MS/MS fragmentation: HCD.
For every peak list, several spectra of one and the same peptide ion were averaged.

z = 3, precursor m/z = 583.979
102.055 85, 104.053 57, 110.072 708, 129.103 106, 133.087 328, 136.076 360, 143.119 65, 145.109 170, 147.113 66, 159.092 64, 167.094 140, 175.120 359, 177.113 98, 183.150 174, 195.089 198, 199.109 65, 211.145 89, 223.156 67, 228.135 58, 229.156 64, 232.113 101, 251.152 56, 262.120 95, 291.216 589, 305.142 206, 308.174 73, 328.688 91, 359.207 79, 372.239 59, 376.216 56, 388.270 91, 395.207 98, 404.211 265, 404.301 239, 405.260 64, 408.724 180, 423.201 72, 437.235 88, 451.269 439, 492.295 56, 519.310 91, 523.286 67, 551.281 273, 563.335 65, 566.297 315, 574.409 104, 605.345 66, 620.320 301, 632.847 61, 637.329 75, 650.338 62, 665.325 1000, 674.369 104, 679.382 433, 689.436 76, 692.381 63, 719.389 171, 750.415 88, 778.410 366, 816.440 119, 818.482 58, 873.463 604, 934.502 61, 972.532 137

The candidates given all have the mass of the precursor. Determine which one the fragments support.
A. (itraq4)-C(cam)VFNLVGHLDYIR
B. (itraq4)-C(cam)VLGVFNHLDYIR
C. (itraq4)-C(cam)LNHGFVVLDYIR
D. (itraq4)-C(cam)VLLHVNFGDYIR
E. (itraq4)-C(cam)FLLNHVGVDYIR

A. Matched b and y ion counts: 16 for A, 10 for B, 6 for C, 6 for D and 5 for E.

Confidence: 99%
Labelled peaks: 175.120: y1 | 451.269: y3 | 566.297: y4 | 679.382: y5 | 816.440: y6 | 408.724: y6++ | 873.463: y7 | 437.235: y7++ | 972.532: y8 | 305.142: b1 | 404.211: b2 | 551.281: b3 | 665.325: b4 | 778.410: b5 | 934.502: b7 | 650.338: b10++ | 376.216: a2 | 523.286: a3 | 637.329: a4 | 750.415: a5 | 167.094: int GH-CO | 195.089: int GH | 223.156: int HL-CO | 228.135: int NL | 251.152: int HL | 262.120: int FN | 308.174: int GHL | 423.201: int GHLD | 110.072: Imm-H | 136.076: Imm-Y | 145.109: intact tag